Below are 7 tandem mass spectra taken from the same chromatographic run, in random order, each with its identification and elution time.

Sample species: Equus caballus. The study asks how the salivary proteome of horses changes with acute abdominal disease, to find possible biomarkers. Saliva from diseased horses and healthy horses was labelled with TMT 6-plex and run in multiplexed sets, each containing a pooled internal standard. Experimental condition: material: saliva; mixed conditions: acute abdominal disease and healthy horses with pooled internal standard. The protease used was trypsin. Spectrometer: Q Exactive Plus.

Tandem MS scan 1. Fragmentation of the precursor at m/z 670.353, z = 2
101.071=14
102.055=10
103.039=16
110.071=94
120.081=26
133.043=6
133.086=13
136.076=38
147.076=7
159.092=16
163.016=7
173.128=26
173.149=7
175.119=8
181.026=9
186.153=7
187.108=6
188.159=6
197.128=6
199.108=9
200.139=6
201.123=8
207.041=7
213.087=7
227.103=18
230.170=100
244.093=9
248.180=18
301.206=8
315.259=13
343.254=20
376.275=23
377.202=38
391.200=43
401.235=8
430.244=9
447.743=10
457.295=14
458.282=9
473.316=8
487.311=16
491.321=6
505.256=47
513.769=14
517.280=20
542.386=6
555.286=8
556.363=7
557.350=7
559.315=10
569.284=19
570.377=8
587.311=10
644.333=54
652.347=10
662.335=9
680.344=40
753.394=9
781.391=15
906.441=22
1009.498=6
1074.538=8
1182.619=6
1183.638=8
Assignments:
ion	m/z
y5	559.315
y7 +GH	753.394
y7(2+)	377.202
b2 +[TMT6plex]-GN	401.235
b3 +W	587.311
b4 +G	644.333
b5 +H	781.391
b5(2+)	391.200
b6(2+) +L	447.743
b7 +D	1009.498
b7(2+)	505.256
b8(2+) +Q	569.284
imm. Q	101.071
imm. H	110.071
imm. W	159.092
tag ion	230.170
Proposed peptide: [TMT6plex]-GNWGHLDQLA
Match confidence: 0.98
Recorded at 79.7 min

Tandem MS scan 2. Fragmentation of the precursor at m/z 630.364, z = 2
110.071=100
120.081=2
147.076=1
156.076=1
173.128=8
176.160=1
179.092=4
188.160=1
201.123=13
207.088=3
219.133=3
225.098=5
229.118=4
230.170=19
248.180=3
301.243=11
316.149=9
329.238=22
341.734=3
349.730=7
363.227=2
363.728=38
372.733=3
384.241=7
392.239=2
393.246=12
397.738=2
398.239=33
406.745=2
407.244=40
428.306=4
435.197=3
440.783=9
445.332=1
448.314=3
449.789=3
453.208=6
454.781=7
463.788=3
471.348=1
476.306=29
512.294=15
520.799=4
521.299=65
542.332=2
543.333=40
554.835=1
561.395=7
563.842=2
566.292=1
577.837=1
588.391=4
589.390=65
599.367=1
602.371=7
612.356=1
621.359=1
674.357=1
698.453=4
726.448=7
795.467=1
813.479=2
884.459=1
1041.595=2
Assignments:
ion	m/z
y2 +IS	219.133
b1 +[TMT6plex]-V	329.238
b2 +F	476.306
b3 +L	589.390
b4 +H	726.448
b4(2+)	363.728
b5 +S	813.479
b5(2+)	407.244
b6(2+) +L	463.788
b7 +D	1041.595
b7(2+)	521.299
b8(2+) +I	577.837
y2-18	201.123
y3-18	316.149
b5-18	795.467
b5-18(2+)	398.239
b6-18(2+)	454.781
b7-18(2+)	512.294
a1	301.243
a2	448.314
a3	561.395
a4	698.453
p-18(2+)	621.359
int(HS-18)	207.088
int(HS)	225.098
int(LD)	229.118
int(HSLD)	453.208
imm. H	110.071
imm. F	120.081
tag ion	230.170
Proposed peptide: [TMT6plex]-VFLHSLDIS
Match confidence: 0.99
Recorded at 91.5 min

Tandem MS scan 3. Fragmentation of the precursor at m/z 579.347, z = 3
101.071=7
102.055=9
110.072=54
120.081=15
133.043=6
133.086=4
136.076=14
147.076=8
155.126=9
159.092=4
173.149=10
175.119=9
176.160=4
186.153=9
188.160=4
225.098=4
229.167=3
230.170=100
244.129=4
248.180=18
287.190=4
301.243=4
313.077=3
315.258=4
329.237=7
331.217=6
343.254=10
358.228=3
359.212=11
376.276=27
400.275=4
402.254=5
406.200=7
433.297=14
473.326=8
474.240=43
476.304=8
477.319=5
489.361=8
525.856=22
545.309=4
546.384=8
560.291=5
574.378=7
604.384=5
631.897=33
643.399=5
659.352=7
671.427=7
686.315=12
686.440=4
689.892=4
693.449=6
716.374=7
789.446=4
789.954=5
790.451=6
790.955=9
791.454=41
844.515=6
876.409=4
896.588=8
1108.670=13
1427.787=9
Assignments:
ion	m/z
y1 +K[TMT6plex]	376.276
y2 +G	433.297
y3 +L	546.384
y4 +F	693.449
y5(2+) +K[TMT6plex]	525.856
y7(2+) +PD	631.897
b1 +[TMT6plex]-E	359.212
b2 +D	474.240
b4 +PD	686.315
a1	331.217
imm. E	102.055
imm. F	120.081
tag ion	230.170
Proposed peptide: [TMT6plex]-EDPDK[TMT6plex]FLGK[TMT6plex]
Match confidence: 0.99
Recorded at 75.5 min

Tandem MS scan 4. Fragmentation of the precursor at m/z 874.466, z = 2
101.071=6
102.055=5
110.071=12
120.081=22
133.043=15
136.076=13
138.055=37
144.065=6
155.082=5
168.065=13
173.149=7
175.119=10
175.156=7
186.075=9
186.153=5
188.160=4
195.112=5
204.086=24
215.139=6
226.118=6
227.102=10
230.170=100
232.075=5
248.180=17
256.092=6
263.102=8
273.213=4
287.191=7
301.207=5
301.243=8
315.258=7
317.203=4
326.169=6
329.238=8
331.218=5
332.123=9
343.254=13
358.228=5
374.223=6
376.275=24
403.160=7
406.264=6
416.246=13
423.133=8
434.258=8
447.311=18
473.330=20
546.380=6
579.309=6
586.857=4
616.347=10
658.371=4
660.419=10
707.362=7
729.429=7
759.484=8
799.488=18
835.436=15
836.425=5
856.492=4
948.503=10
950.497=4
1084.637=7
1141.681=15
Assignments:
ion	m/z
y1 +K[TMT6plex]	376.275
y2 +A	447.311
y3 +V	546.380
y4 +N	660.419
y5 +V	759.484
y8 +PEV	1084.637
y9 +G	1141.681
b2 +FD	263.102
b3 +C[Carbamidomethyl]	423.133
imm. E	102.055
imm. F	120.081
imm. C(cam)	133.043
tag ion	230.170
Proposed peptide: FDC[Carbamidomethyl]ALGPEVVNVAK[TMT6plex]
Match confidence: 0.99
Recorded at 80.6 min

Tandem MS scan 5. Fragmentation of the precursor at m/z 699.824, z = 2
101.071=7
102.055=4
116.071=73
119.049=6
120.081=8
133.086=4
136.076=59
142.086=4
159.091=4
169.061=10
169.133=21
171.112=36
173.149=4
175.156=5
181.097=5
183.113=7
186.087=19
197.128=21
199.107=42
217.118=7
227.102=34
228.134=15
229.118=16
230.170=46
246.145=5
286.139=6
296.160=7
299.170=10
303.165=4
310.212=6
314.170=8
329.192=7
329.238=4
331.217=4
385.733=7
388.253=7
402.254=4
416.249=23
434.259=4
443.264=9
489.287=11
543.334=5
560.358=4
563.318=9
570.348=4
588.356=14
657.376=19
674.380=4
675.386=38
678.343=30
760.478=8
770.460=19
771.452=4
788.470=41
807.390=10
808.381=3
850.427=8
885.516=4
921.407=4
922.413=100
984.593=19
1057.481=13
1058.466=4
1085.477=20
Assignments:
ion	m/z
y1 +P	116.071
y2 +T	217.118
y3 +P	314.170
b1 +[TMT6plex]-W	416.249
b2 +F	563.318
b3 +D	678.343
b4 +E	807.390
b5 +D	922.413
b6 +Y	1085.477
y2-18	199.107
y3-18	296.160
a1	388.253
a6	1057.481
imm. E	102.055
imm. F	120.081
imm. Y	136.076
imm. W	159.091
tag ion	230.170
Proposed peptide: [TMT6plex]-WFDEDYPTP
Match confidence: 0.99
Recorded at 101.9 min

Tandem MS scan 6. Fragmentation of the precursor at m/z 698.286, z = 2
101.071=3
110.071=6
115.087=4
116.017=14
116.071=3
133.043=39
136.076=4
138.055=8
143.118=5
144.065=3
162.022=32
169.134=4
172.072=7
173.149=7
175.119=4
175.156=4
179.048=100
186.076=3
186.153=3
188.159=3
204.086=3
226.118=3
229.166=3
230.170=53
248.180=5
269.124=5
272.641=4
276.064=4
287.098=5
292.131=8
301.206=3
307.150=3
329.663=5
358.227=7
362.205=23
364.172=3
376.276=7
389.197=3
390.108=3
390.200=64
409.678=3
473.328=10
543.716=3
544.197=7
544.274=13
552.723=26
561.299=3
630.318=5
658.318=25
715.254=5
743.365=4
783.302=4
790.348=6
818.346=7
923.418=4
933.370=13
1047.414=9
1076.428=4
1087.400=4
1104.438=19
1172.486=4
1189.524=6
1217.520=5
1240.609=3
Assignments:
ion	m/z
y1 +C[Carbamidomethyl]	179.048
y2 +L	292.131
b1 +[TMT6plex]-C[Carbamidomethyl]	390.200
b3 +PG	544.274
b4 +N	658.318
b5 +C[Carbamidomethyl]	818.346
b6 +D	933.370
b7 +N	1047.414
b8 +G	1104.438
b9 +L	1217.520
a1	362.205
a4	630.318
a5	790.348
a9	1189.524
int(GN)	172.072
int(PGN)	269.124
int(C[Carbamidomethyl]D)	276.064
int(DNG)	287.098
int(NC[Carbamidomethyl]D)	390.108
imm. C(cam)	133.043
tag ion	230.170
Proposed peptide: [TMT6plex]-C[Carbamidomethyl]PGNC[Carbamidomethyl]DNGLC[Carbamidomethyl]
Match confidence: 0.85
Also possible: [TMT6plex]-C[Carbamidomethyl]PGNC[Carbamidomethyl]DNGIC[Carbamidomethyl] (0.10)
These differ only by I and L, which have the same mass.
Recorded at 57.8 min

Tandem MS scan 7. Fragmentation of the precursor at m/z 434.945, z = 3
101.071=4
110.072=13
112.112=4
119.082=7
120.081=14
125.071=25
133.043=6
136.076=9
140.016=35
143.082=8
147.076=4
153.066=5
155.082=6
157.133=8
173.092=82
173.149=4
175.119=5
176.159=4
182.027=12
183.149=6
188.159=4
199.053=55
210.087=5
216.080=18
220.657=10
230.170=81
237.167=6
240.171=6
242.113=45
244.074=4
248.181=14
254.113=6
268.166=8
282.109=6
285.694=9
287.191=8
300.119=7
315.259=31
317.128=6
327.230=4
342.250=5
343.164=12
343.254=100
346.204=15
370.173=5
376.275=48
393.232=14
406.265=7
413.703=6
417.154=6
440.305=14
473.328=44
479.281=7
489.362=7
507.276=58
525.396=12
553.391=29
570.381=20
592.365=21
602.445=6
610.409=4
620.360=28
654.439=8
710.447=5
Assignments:
ion	m/z
y1 +K[TMT6plex]	376.275
y2 +P	473.328
y2(2+)	237.167
y3 +P	570.381
y3(2+)	285.694
b1 +[TMT6plex]-Y	393.232
b2 +N	507.276
b3 +I	620.360
a2	479.281
a3	592.365
imm. Y	136.076
tag ion	230.170
Proposed peptide: [TMT6plex]-YNILPPK[TMT6plex]
Match confidence: 0.95
Recorded at 77.4 min